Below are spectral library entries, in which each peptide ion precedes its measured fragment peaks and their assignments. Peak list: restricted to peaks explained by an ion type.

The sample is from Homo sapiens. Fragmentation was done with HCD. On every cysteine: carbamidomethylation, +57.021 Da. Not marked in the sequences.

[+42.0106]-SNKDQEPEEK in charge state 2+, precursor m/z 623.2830
129.103	68	y1-H2O
130.050	5	b1
130.087	19	y1-NH3
147.113	28	y1
199.108	9	internal EP-CO
209.093	11	internal EP-H2O
226.083	8	b2-H2O
227.103	18	internal EP
243.146	9	internal NK
244.093	7	b2
258.146	41	y2-H2O
276.156	39	y2
338.136	6	internal EPE-H2O
354.178	6	b3-H2O
355.162	9	b3-NH3
356.146	27	internal EPE
372.188	5	b3
373.136	11	internal DQE
387.188	12	y3-H2O
405.196	7	y3
469.205	15	b4-H2O
470.188	16	b4-NH3
484.242	10	y4-H2O
487.216	22	b4
501.232	6	internal KDQE
501.742	11	y8++
502.252	100	y4
558.764	4	y9++
597.264	6	b5-H2O
598.247	8	b5-NH3
613.285	13	y5-H2O
614.772	14	p-NH3++
615.274	20	b5
631.295	10	y5
726.307	6	b6-H2O
727.285	9	b6-NH3
741.344	6	y6-H2O
742.327	14	y6-NH3
744.318	21	b6
759.355	14	y6
841.370	4	b7
856.369	6	y7-H2O
874.381	43	y7
953.386	4	b8-NH3
970.414	6	b8
1002.476	9	y8
Assignment confidence: high